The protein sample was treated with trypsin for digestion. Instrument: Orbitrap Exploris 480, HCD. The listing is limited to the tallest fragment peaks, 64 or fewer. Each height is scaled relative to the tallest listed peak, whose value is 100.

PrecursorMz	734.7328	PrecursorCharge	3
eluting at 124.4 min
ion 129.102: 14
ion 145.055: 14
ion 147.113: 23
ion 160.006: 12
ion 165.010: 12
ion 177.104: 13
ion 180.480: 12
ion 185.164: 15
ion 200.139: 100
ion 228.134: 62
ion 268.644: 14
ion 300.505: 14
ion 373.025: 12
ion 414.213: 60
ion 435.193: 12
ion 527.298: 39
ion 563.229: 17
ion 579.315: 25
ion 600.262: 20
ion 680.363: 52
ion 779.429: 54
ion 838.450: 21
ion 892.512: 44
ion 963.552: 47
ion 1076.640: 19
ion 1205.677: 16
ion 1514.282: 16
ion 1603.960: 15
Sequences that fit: {"(cam)-AVWLPGSQTELAIVTADFVK": "70%"}
Neutral mass: 2201.177 Da
Fragment assignments: y1-H2O (129.102); y1 (147.113); a2 (200.139); b2 (228.134); b3 (414.213); b4 (527.298); y5 (579.315); int(PGSQTE) (600.262); y6 (680.363); y7 (779.429); y16 2+ (838.450); y8 (892.512); y9 (963.552); y10 (1076.640); y11 (1205.677)